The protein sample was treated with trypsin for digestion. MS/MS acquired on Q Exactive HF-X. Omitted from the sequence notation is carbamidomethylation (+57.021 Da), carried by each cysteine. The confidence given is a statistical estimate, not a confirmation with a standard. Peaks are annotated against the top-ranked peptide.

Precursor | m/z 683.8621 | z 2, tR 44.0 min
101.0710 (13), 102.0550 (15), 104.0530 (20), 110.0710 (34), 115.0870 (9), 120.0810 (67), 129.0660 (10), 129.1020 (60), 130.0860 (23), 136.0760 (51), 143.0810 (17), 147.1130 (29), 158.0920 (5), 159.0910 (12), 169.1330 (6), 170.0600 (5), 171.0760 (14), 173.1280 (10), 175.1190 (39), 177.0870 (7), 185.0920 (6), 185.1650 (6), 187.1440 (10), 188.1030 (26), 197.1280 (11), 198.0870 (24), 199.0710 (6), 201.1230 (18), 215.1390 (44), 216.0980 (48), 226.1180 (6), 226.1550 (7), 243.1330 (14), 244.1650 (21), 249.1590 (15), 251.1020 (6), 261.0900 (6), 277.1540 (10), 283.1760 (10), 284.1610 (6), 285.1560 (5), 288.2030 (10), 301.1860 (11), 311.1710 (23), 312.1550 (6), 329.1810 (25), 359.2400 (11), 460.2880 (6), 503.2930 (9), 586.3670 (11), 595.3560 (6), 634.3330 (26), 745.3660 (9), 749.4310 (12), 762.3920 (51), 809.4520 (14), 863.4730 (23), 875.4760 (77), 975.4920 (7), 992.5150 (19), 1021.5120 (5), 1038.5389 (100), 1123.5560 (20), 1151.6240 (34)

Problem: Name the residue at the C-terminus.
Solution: Alanine (A)

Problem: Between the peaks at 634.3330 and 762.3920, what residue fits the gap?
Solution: With a residue mass of 128.0586, glutamine (Q) matches the gap of 128.0590.

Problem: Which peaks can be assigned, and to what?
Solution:
101.0710	imm Q
104.0530	imm M
136.0760	imm Y
173.1280	int(SL-CO)
187.1440	int(TL-CO)
188.1030	a2+
197.1280	int(TL-H2O)
198.0870	b2-H2O+
199.0710	b2-NH3+
201.1230	int(SL)
215.1390	int(TL)
216.0980	b2+
249.1590	int(LY-CO)
277.1540	int(LY)
301.1860	a3+
311.1710	b3-H2O+
312.1550	b3-NH3+
329.1810	b3+
359.2400	y3+
503.2930	y5+
634.3330	y6+
745.3660	y7-NH3+
762.3920	y7+
875.4760	y8+
1021.5120	y9-NH3+
1038.5389	y9+
1151.6240	y10+

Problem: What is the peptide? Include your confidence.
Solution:
#1 NTLYLQMGSLRA, almost certain, 99%

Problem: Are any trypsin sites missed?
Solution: Yes, 1; the enzyme did not cut after R11.

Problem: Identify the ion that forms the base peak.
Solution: m/z 1038.5389 is assigned as y9+, that is, the last 9 residues (YLQMGSLRA), charge 1+.

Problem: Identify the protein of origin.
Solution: Immunoglobulin heavy variable 3-64 (IGHV3-64, A0A075B6Q5, Homo sapiens), residues 97 to 108.

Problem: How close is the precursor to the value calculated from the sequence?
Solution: Calculation gives m/z 683.8610, hence an error of +1.6 ppm.